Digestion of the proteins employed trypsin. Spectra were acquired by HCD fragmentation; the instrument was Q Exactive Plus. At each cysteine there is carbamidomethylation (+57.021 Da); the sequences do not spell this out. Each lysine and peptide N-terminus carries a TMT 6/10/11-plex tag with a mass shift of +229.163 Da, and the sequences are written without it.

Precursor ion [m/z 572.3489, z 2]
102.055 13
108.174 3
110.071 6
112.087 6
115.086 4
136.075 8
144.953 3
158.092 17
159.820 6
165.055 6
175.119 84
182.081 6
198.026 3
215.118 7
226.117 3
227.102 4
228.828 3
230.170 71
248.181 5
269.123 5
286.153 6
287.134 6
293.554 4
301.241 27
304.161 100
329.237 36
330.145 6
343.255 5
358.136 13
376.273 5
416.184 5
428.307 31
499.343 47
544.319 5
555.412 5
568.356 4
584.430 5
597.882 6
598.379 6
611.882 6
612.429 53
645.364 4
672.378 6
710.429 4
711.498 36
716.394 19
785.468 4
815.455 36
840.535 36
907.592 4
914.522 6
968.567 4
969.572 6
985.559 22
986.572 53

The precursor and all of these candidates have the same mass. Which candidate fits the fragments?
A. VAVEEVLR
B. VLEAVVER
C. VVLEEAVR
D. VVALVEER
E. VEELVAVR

VVALVEER, candidate D. b and y ion matches: 6 for A, 6 for B, 6 for C, 12 for D and 4 for E.

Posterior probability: 0.99
Labelled peaks: 102.055 (Imm-E), 112.087 (Imm-R-NH3), 158.092 (y1-NH3), 175.119 (y1), 230.170 (intact tag), 286.153 (y2-H2O), 287.134 (y2-NH3), 301.241 (a1), 304.161 (y2), 329.237 (b1), 416.184 (y3-NH3), 428.307 (b2), 499.343 (b3), 584.430 (a4), 612.429 (b4), 645.364 (y5), 711.498 (b5), 716.394 (y6), 815.455 (y7), 840.535 (b6), 969.572 (b7)